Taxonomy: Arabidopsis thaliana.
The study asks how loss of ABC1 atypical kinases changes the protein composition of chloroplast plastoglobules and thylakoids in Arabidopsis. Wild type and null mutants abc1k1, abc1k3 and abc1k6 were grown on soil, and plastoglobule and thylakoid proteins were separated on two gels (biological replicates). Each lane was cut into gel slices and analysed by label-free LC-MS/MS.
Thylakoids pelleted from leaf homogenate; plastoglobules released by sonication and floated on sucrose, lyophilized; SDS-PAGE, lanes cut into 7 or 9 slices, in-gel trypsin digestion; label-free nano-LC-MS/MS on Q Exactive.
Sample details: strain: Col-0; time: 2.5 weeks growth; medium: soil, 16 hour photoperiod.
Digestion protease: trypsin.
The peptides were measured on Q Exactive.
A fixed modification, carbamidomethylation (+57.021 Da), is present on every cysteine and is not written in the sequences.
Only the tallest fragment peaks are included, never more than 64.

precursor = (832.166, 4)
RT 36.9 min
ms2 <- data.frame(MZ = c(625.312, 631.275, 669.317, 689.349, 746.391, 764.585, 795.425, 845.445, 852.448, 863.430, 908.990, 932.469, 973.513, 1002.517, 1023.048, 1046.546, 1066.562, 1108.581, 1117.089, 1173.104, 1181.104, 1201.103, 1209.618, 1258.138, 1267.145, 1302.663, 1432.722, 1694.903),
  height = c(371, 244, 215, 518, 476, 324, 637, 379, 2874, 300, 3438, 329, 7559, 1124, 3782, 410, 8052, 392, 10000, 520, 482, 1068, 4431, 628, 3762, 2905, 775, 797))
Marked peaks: 625.31: y10^2, 689.35: y11^2, 795.43: y13^2, 852.45: y14^2, 908.99: y15^2, 973.51: y16^2, 1023.05: y17^2, 1046.55: y8-NH3, 1066.56: y18^2, 1108.58: y19-NH3^2, 1117.09: y19^2, 1181.10: y20^2, 1201.10: b23-H2O^2, 1209.62: y21^2, 1258.14: y22-H2O^2, 1267.15: y22^2, 1302.66: y23^2
Candidates:
1. SEVFSTAADGQTSVEINVLQGEREFVRDNK, 90%
Chemical formula: C141H225N41O52 | Intensity explained: 90% | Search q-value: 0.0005 | Order not fixed by the main ion series: S1-A7, V18-L19, G21-K30